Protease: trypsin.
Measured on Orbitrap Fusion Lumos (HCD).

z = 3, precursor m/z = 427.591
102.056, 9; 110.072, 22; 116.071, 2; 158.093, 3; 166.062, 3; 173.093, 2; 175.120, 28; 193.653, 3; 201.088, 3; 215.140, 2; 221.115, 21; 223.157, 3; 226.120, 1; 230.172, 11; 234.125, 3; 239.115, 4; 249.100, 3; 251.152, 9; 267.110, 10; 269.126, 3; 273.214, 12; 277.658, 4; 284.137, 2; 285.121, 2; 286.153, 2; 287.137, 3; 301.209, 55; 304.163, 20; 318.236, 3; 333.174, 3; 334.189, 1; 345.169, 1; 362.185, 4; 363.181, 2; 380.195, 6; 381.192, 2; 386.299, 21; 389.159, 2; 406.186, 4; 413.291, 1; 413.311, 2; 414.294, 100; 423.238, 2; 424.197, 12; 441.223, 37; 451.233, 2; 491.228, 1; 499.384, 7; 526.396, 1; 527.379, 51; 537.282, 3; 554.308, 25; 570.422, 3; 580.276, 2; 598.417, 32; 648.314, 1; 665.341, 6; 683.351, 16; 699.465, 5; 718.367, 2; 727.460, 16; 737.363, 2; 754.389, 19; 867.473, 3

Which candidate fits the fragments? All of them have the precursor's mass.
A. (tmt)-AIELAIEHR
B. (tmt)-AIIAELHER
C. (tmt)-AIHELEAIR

Final answer: B, (tmt)-AIIAELHER. Ion types: b and y; matched: 9 for A, 14 for B and 4 for C.

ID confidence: firm, 99%
Peaks accounted for:
- 414.294: b2+
- 301.209: b1+
- 527.379: b3+
- 441.223: y3+
- 598.417: b4+
- 175.120: y1+
- 554.308: y4+
- 110.072: imm H
- 386.299: a2+
- 221.115: y3++
- 304.163: y2+
- 754.389: y6+
- 727.460: b5+
- 683.351: y5+
- 273.214: a1+
- 424.197: y3-NH3+
- 230.172: cleaved tag
- 267.110: internal HE
- 251.152: internal LH
- 102.056: imm E
- 499.384: a3+
- 380.195: internal ELH
- 665.341: y5-H2O+
- 699.465: a5+
- 277.658: y4++
- 362.185: internal ELH-H2O
- 239.115: internal HE-CO
- 287.137: y2-NH3+
- 537.282: y4-NH3+
- 158.093: y1-NH3+
- 201.088: internal AE
- 223.157: internal LH-CO
- 249.100: internal HE-H2O
- 570.422: a4+
- 867.473: y7+
- 333.174: y5-H2O++
- 451.233: internal AELH
- 737.363: y6-NH3+
- 286.153: y2-H2O+
- 173.093: internal AE-CO